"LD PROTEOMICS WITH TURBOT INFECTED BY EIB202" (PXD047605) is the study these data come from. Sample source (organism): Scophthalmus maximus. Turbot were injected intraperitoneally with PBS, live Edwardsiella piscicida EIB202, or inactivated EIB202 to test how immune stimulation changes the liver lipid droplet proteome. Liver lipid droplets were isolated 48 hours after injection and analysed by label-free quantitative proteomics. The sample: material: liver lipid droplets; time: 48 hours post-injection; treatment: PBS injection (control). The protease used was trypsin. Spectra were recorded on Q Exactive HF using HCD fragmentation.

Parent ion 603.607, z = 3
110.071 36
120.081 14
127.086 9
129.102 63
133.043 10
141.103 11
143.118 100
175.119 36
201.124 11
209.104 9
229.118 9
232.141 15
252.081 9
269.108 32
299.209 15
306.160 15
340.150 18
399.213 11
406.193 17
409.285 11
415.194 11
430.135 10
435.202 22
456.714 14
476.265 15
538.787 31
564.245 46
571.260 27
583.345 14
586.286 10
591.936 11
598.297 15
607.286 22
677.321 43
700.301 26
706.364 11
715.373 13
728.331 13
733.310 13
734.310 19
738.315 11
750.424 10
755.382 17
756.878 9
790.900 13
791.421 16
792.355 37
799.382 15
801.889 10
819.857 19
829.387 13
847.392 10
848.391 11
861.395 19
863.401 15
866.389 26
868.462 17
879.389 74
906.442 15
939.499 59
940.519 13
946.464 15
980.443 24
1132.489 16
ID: (cam)-LKGPC(cam)DTTSDLEEMR
Match probability: 0.80
Neutral mass: 1807.799 Da
Annotated peaks:
y1: 175.119
y2: 306.160
y3: 435.202
y4: 564.245
y5: 677.321
y6: 792.355
y7: 879.389
y8: 980.443
y14++: 819.857
b2: 299.209
b6: 728.331
b7: 829.387
b7++: 415.194
b10: 1132.489
b2-H2O++: 141.103
b7-H2O++: 406.193
b8-H2O++: 456.714
a1: 143.118
imm. C(cam): 133.043